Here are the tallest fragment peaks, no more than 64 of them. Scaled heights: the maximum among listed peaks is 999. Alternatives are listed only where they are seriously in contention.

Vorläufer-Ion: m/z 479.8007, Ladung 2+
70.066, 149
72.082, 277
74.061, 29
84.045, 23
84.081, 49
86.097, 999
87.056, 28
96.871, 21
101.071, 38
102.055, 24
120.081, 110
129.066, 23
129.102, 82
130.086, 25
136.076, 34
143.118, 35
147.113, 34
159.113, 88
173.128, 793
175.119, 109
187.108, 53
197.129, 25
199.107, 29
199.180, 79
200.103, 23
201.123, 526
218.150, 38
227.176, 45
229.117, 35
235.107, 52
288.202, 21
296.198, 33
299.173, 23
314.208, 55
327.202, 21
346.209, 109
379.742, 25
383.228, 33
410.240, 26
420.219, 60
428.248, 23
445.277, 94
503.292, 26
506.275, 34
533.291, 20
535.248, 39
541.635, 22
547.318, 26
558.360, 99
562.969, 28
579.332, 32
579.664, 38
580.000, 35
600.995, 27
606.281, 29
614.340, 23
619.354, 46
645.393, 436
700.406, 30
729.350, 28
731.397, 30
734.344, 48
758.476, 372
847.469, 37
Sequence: SLISLVGAAK, very high
Modifications: none
Elemental formula: C43H79N11O13
Calculated monoisotopic mass: 957.5859 Da
Mass error: +1.0 ppm
Bonds covered: 7 of 9
Precursor neutral mass: 957.587 Da
Residues whose order the peaks leave open: S1-L2, G7-A8
Matched peaks: y_1 = 147.11, y_2 = 218.15, y_4 = 346.21, y_5 = 445.28, y_6 = 558.36, y_7 = 645.39, y_8 = 758.48, y_8++ = 379.74, b_2 = 201.12, b_3 = 314.21, y_1-H2O = 129.10, y_1-NH3 = 130.09, y_5-NH3 = 428.25, b_3-H2O = 296.20, b_4-H2O = 383.23, a_2 = 173.13, internal GA-CO = 101.07, internal GA = 129.07, internal LI-CO = 199.18, internal GAA = 200.10, internal LI = 227.18, internal VGAA = 299.17, V immonium = 72.08, K-NH3 immonium = 84.08, L/I immonium = 86.10

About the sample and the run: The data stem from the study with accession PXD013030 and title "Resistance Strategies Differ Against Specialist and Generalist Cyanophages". Sample conditions: organism: Synechococcus; treatment: cyanophage infection. Peptides were produced with trypsin as the protease. Mass spectrometer: Q Exactive. Fragmentation method: HCD.